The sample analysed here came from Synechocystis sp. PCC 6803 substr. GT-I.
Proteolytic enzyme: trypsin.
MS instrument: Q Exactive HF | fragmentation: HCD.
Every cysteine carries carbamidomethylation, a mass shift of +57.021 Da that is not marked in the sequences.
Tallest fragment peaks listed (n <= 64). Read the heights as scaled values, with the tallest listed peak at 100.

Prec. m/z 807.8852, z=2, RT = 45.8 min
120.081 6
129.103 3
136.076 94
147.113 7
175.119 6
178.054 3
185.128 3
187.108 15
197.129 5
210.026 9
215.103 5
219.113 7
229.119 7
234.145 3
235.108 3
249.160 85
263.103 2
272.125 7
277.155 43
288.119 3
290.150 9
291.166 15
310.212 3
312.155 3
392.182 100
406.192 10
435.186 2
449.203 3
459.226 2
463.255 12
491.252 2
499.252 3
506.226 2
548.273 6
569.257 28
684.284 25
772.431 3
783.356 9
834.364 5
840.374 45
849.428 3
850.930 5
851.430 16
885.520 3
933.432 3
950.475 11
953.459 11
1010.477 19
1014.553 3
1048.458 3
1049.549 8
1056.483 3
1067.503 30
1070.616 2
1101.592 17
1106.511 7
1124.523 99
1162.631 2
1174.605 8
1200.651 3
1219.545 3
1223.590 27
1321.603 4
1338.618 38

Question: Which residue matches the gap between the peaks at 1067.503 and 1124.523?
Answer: The interval measures 57.020 and matches glycine (G), residue mass 57.021.

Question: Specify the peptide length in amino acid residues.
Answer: 16 residues long.

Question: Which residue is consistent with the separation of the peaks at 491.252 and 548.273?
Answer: A residue mass of 57.021, that of glycine (G), matches the observed gap of 57.021.

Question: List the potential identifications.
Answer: YLDVGGGLGVDYDGSK
Probability: 0.99
Alternatives: n/a

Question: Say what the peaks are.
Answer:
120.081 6 n/a
129.103 3 y1-H2O
136.076 94 immonium Y
147.113 7 y1
175.119 6 n/a
178.054 3 n/a
185.128 3 n/a
187.108 15 internal DV-CO
197.129 5 n/a
210.026 9 n/a
215.103 5 internal DV
219.113 7 n/a
229.119 7 internal LD
234.145 3 y2
235.108 3 n/a
249.160 85 a2
263.103 2 n/a
272.125 7 internal DVG
277.155 43 b2
288.119 3 n/a
290.150 9 n/a
291.166 15 y3
310.212 3 n/a
312.155 3 n/a
392.182 100 b3
406.192 10 y4
435.186 2 internal GVDY
449.203 3 n/a
459.226 2 n/a
463.255 12 a4
491.252 2 b4
499.252 3 n/a
506.226 2 n/a
548.273 6 b5
569.257 28 y5
684.284 25 y6
772.431 3 n/a
783.356 9 y7
834.364 5 n/a
840.374 45 y8
849.428 3 n/a
850.930 5 n/a
851.430 16 n/a
885.520 3 n/a
933.432 3 n/a
950.475 11 n/a
953.459 11 y9
1010.477 19 y10
1014.553 3 n/a
1048.458 3 n/a
1049.549 8 n/a
1056.483 3 n/a
1067.503 30 y11
1070.616 2 n/a
1101.592 17 n/a
1106.511 7 y12-H2O
1124.523 99 y12
1162.631 2 n/a
1174.605 8 n/a
1200.651 3 n/a
1219.545 3 n/a
1223.590 27 y13
1321.603 4 y14-NH3
1338.618 38 y14
Probable co-eluting peptide: FAAYLVTSTDSLAQK (2+, m/z 807.92): b2 219.113 | b3 290.150 | y8 849.428 | y9 950.475 | y10 1049.549 | y11 1162.631